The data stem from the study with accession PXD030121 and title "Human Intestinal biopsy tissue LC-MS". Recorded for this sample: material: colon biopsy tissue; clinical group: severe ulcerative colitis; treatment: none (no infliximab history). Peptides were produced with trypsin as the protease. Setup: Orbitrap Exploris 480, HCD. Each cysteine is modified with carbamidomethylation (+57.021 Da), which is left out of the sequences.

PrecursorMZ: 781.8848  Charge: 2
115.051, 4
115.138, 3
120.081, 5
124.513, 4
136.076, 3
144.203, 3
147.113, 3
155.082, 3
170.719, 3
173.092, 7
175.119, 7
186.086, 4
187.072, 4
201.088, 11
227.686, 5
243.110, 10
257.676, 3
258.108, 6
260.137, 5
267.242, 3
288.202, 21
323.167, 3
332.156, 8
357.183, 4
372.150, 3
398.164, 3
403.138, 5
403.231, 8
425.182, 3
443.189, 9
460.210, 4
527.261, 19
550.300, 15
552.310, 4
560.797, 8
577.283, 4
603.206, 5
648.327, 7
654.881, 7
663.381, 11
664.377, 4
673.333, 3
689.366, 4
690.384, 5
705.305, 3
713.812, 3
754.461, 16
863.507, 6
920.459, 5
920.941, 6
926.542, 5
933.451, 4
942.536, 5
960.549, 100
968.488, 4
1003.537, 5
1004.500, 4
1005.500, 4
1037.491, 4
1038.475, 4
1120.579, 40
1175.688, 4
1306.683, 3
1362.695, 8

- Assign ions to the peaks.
    115.051 int GG
  120.081 immonium F
  173.092 a2
  175.119 y1
  186.086 int GQ
  187.072 int EG
  201.088 b2
  243.110 int GGQ
  258.108 b3
  288.202 y2
  372.150 int EGGQ
  403.138 int GGQC
  403.231 y3
  425.182 b5-H2O
  443.189 b5
  550.300 y4
  560.797 y9²⁺
  663.381 y5
  673.333 y12-NH3²⁺
  863.507 y7
  942.536 y8-H2O
  960.549 y8
  1120.579 y9
  1362.695 y12

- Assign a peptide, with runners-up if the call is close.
  #1 AEGGQCPSLLFDLR (99%)